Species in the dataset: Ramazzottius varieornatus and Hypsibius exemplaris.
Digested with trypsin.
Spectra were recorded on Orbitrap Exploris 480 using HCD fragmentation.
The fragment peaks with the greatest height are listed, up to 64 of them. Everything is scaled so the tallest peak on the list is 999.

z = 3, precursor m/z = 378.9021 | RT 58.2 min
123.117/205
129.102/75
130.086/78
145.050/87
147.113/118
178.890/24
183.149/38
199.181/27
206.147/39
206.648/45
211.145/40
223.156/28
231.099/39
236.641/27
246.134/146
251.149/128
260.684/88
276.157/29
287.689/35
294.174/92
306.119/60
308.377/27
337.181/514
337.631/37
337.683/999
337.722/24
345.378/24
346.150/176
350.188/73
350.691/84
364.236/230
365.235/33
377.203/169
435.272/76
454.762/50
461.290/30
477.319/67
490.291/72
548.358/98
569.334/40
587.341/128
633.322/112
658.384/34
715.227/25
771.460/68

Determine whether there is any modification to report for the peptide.
None.

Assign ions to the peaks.
129.102: y1-H2O; 130.086: y1-NH3; 147.113: y1; 199.181: a2; 236.641: y4-H2O++; 276.157: y2; 294.174: y5++; 364.236: b3; 377.203: y3; 435.272: internal LHLA; 454.762: y8++; 477.319: b4; 490.291: y4; 548.358: b5; 569.334: y5-H2O; 587.341: y5; 658.384: y6; 771.460: y7

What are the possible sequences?
ILHLAPLTEK, probability 0.99

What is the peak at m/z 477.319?
m/z 477.319 corresponds to b4, i.e. the first 4 residues (ILHL), charge 1+.

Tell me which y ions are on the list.
y1, y2, y3, y4, y5, y6, y7 and y8.

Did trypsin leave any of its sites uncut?
None were missed.